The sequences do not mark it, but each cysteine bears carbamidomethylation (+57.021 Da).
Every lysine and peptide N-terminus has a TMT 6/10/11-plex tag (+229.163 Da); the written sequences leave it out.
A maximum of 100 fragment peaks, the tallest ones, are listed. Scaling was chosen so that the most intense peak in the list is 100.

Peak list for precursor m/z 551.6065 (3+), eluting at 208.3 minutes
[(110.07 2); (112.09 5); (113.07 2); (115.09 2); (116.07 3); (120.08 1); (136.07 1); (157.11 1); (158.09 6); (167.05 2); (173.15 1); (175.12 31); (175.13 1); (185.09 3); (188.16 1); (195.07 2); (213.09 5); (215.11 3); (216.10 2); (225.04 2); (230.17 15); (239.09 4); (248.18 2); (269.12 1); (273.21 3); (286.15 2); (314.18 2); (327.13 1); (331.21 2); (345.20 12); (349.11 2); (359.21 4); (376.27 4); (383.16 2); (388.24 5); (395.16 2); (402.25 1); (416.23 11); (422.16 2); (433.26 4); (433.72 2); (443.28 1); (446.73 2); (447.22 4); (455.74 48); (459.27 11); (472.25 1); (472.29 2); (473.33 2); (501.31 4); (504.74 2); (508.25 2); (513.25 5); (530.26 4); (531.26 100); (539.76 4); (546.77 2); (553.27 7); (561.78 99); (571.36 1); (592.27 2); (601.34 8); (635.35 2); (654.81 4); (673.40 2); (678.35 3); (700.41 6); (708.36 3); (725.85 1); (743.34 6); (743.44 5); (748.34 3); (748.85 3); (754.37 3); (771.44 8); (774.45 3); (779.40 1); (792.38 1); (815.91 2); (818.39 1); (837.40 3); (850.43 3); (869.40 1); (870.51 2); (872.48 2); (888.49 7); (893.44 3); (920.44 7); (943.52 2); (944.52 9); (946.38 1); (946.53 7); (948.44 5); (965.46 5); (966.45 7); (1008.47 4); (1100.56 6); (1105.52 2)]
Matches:
- DADPDNTGLLSQR plus a sodium ion in place of a proton (+21.982 Da), site not determined	0.90
Peak annotations: b3 = 531.26, y10^2+ = 561.78, y1 = 175.12, whole tag = 230.17, b1 = 345.20, b2 = 416.23, y8 = 888.49, y10-NH3^2+ = 553.27, y1-NH3 = 158.09, y9^2+ = 513.25, a2 = 388.24, imm(R-NH3) = 112.09, DP internal = 213.09, y9-NH3 = 1008.47, y12^2+ = 654.81, y7 = 774.45, DP-CO internal = 185.09, y6 = 673.40, y2-NH3 = 286.15, y9-NH3^2+ = 504.74, NT internal = 216.10, PD[+21.9819]N internal = 349.11, y10-NH3 = 1105.52, y1-H2O = 157.11

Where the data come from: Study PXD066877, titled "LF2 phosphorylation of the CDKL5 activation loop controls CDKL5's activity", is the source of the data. Species: Chlamydomonas reinhardtii. Recorded for this sample: method: TMT 6-plex, Q Exactive Plus. Digestion was done with trypsin. Fragmentation used: HCD.